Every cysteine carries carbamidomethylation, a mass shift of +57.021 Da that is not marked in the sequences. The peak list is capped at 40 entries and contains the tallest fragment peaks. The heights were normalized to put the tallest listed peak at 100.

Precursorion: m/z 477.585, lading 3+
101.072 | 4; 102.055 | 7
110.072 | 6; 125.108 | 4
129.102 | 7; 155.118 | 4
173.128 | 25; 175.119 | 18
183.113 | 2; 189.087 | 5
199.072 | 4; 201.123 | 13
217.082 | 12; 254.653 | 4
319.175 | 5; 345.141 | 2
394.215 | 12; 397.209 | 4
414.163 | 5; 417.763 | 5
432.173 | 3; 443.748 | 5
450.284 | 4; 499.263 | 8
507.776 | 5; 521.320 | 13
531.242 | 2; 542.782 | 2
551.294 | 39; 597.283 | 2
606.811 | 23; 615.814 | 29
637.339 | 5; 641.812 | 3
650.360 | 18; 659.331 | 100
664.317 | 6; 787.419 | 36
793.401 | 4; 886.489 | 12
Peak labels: immonium Q = 101.072; immonium E = 102.055; immonium H = 110.072; a2 = 173.128; y1 = 175.119; b2-H2O = 183.113; SE-CO internal = 189.087; SE-H2O internal = 199.072; b2 = 201.123; SE internal = 217.082; ESQ internal = 345.141; y6^2 = 394.215; SESQ internal = 432.173; y7^2 = 443.748; y3 = 450.284; y8-NH3^2 = 499.263; y8^2 = 507.776; y4 = 521.320; y9-NH3^2 = 542.782; y9^2 = 551.294; y10-H2O^2 = 606.811; y10^2 = 615.814; y5 = 650.360; y11^2 = 659.331; y6 = 787.419; y7 = 886.489
Ranked matches: {"LSESQVHEAFKR": 0.99}
Chemical formula: C62H99N19O20
Calculated mass: 1429.7314 Da
Intensity explained: 87%
Backbone bonds with an ion: 10 of 11
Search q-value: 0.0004
Protein's organism: Xenopus laevis
Neutral mass: 1429.733 Da

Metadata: Taxonomy: Xenopus laevis. Stage 16 embryo lysates; FOLR1 immunoprecipitation with cross-linked protein G beads; short SDS-PAGE run; in-gel trypsin digestion; nanoLC C18 separation on Q Exactive Plus; top 15 HCD data-dependent acquisition; X! Tandem search. Peptides were produced with trypsin as the protease.